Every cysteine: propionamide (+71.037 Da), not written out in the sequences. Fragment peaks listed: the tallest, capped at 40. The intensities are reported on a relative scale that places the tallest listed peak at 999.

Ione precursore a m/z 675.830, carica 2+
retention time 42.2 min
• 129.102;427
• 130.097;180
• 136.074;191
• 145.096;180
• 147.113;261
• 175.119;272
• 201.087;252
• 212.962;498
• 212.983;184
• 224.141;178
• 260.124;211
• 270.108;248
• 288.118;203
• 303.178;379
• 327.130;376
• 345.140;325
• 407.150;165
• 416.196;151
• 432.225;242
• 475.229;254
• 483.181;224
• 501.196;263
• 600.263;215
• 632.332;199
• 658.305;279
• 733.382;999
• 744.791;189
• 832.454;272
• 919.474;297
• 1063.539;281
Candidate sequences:
  (+27.99)-TASGSSVTSLEGAR	fairly high, 90%
Chemical formula: C53H91N17O24; Calculated mass: 1349.6423 Da; Share of listed intensity explained: 60%; Bonds covered: 10 of 13; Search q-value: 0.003; Source protein: Protein NDRG1 (NDRG1, Q3SYX0); Species: Bos taurus; Stretches of unproven order: T1-A2, S9-L10, G12-A13
Fragment ions:
175.12 y1
201.09 b2
260.12 a3
270.11 b3-H2O
288.12 b3
303.18 y3
327.13 b4-H2O
345.14 b4
432.23 y4
501.20 b6-H2O
600.26 b7-H2O
632.33 y6
733.38 y7
832.45 y8
919.47 y9
1063.54 y11

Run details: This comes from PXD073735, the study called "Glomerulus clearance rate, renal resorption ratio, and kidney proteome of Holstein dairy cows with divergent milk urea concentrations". The sample under study is from Bos taurus. Conditions of this sample: strain: German Holstein; material: kidney cortex and medulla; medium: total mixed ration, 15% crude protein. The digesting enzyme was trypsin. The instrument was Q Exactive HF.